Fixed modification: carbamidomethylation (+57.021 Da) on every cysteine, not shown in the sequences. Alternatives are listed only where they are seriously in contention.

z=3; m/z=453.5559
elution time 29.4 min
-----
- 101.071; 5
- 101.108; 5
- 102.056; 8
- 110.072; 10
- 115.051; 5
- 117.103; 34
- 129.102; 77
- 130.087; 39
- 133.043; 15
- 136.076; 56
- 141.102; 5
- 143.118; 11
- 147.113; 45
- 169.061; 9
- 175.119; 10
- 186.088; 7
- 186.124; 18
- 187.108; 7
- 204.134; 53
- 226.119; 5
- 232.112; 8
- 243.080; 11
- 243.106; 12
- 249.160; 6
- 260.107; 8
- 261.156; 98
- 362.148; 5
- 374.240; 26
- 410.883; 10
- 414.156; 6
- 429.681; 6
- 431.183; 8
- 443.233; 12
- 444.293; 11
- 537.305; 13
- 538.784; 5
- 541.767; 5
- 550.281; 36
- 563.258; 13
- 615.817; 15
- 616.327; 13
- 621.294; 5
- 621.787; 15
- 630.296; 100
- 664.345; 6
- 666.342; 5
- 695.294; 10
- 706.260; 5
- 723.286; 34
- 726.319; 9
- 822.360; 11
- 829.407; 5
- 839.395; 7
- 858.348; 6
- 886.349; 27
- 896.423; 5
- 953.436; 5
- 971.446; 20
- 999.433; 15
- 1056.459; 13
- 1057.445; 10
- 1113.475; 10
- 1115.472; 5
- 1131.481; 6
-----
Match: VCNRYEYLGGK (99%)
Calculated mass: 1357.6449 Da
Mass error: +0.7 ppm
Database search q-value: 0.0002
Order not shown by the fragments: N3-R4
Peak assignments: y10^2 (630.30), y3 (261.16), y1-H2O (129.10), imm Y (136.08), y2 (204.13), y1 (147.11), y1-NH3 (130.09), y9^2 (550.28), y4 (374.24), y2-H2O (186.12), y10-NH3^2 (621.79), imm C(cam) (133.04), int(NRYE) (563.26), y5 (537.31), b6 (822.36), b2 (260.11), imm E (102.06), int(CNR) (431.18), a2 (232.11), y2-NH3 (187.11), imm K (101.11), y6 (666.34), y9-NH3^2 (541.77), y10-H2O^2 (621.29), int(GG) (115.05), y7 (829.41)

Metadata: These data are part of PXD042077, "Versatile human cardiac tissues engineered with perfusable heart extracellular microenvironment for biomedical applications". The biological source of the sample is Sus scrofa domesticus. Decellularized porcine heart extracellular matrix (HEM) hydrogel, used as a scaffold for engineered human cardiac tissues, was profiled by bottom-up proteomics. The design tests reproducibility across production batches from one donor (A#1–A#3) and across different donor hearts (A, B, C). Experimental condition: material: decellularized heart extracellular matrix hydrogel. Peptides were produced with trypsin as the protease. The instrument in this experiment was Q Exactive HF; ions were fragmented by HCD.